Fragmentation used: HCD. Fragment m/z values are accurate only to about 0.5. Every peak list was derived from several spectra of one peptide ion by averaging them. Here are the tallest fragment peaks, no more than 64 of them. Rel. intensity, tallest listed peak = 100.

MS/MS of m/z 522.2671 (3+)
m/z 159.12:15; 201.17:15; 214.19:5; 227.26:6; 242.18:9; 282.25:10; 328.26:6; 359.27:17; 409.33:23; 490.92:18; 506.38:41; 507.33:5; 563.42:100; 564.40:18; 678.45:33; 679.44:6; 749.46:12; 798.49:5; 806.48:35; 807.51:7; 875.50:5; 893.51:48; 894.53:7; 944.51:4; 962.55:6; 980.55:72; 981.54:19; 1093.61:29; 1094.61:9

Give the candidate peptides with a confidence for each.
AWTLLSSGADGPPHR - 0.99

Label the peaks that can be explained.
159.12 is immonium W, 282.25 is y5^2+, 359.27 is b3, 409.33 is y3, 490.92 is y10^2+, 506.38 is y4, 507.33 is y4 isotope, 563.42 is y5, 564.40 is y5 isotope, 678.45 is y6, 679.44 is y6 isotope, 749.46 is y7, 798.49 is b8-H2O, 806.48 is y8, 807.51 is y8 isotope, 875.50 is y9-H2O, 893.51 is y9, 894.53 is y9 isotope, 962.55 is y10-H2O, 980.55 is y10, 981.54 is y10 isotope, 1093.61 is y11, 1094.61 is y11 isotope

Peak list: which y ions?
y3, y4, y5, y6, y7, y8, y9, y10 and y11.

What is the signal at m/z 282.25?
m/z 282.25 is assigned as y5^2+, that is, the last 5 residues (GPPHR), charge 2+.

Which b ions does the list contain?
b3.